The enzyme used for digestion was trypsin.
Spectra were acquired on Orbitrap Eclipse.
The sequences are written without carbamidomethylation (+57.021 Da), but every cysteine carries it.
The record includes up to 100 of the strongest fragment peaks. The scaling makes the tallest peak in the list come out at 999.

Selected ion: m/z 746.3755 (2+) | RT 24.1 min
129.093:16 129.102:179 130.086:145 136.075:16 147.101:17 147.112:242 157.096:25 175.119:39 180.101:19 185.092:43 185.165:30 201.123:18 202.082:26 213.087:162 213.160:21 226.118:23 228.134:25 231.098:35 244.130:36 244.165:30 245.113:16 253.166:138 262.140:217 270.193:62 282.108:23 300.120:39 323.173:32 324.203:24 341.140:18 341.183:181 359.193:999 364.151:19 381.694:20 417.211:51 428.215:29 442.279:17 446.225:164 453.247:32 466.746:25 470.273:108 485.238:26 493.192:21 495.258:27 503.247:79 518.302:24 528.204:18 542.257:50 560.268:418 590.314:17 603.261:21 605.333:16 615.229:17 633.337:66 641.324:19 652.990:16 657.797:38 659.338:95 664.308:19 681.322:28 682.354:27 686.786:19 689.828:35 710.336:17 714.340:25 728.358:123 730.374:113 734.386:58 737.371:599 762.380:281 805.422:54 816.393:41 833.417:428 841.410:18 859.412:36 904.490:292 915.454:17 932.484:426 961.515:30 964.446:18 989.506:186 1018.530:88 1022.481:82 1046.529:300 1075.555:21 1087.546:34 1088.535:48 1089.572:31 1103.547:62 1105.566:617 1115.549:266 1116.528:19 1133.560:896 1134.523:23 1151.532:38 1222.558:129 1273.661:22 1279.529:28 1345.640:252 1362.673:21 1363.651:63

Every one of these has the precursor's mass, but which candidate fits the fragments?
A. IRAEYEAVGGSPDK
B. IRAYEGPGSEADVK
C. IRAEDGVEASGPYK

A; IRAEYEAVGGSPDK. Series b and y, matched ions: 26 for A, 8 for B and 8 for C.

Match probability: 0.99
Peak annotations: y3 at 359.193, b11 at 1133.560, a11 at 1105.566, parent-H2O 2+ at 737.371, b7 at 833.417, b8 at 932.484, y6 at 560.268, b10 at 1046.529, a8 at 904.490, b6 at 762.380, b11-H2O at 1115.549, b13 at 1345.640, y1 at 147.112, y2 at 262.140, b9 at 989.506, y3-H2O at 341.183, y1-H2O at 129.102, y4 at 446.225, int(PD) at 213.087, y1-NH3 at 130.086, b2-NH3 at 253.166, y12 at 1222.558, y8 at 730.374, b4 at 470.273, y7 at 659.338, a10 at 1018.530, y10 at 1022.481, y5 at 503.247, b5 at 633.337, b2 at 270.193, a6 at 734.386, a7 at 805.422, b7 2+ at 417.211, y6-H2O at 542.257, int(SP) at 185.092, b7-NH3 at 816.393, int(SPD) at 300.120, y11 at 1151.532, y2-H2O at 244.130, y9 at 859.412, y13 2+ at 689.828, b4-NH3 at 453.247, a9 at 961.515, y4-H2O at 428.215, y13-NH3 2+ at 681.322, b9 2+ at 495.258, y5-H2O at 485.238, int(GGS) at 202.082, int(VG) at 157.096, int(AVG) at 228.134, b8 2+ at 466.746, b3-NH3 at 324.203, int(SPD-H2O) at 282.108, int(AEYE) at 493.192, b11-NH3 at 1116.528, y7-H2O at 641.324, int(AEY) at 364.151, y9-H2O at 841.410, b8-NH3 at 915.454, a4 at 442.279, immonium Y at 136.075, y2-NH3 at 245.113